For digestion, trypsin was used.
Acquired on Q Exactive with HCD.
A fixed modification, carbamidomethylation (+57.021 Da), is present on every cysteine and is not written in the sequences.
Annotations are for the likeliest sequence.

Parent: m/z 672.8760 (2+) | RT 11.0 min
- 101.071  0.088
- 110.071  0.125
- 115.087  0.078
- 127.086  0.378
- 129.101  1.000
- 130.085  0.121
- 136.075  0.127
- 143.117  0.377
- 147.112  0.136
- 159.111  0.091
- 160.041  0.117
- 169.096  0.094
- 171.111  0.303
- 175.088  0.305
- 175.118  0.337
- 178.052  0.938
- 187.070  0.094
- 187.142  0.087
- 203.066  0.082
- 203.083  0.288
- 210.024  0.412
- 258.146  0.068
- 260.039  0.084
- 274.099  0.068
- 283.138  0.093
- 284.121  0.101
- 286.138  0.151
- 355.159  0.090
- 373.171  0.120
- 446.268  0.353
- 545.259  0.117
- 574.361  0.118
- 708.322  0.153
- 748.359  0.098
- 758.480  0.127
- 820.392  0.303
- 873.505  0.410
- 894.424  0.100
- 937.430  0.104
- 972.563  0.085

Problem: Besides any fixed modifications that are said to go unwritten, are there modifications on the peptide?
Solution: No, none.

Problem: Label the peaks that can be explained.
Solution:
y1-H2O: 129.101
y8: 873.505
a2: 143.117
y4: 446.268
b2: 171.111
b3: 286.138
y1: 147.112
y7: 758.480
y1-NH3: 130.085
b4: 373.171
y5: 574.361
b4-H2O: 355.159
int. ADS: 274.099
a3: 258.146

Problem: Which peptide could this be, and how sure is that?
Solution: VADSVDALKGNKK
Confidence: confident, 99%
Other possibilities: none found

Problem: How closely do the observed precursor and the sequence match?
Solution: The calculated m/z is 672.8777, so the error is -2.5 ppm.

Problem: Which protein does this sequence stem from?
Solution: Membrane protein (SCO2067, Q9S2S3), residues 194 to 206.

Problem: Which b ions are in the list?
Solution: b2, b3 and b4.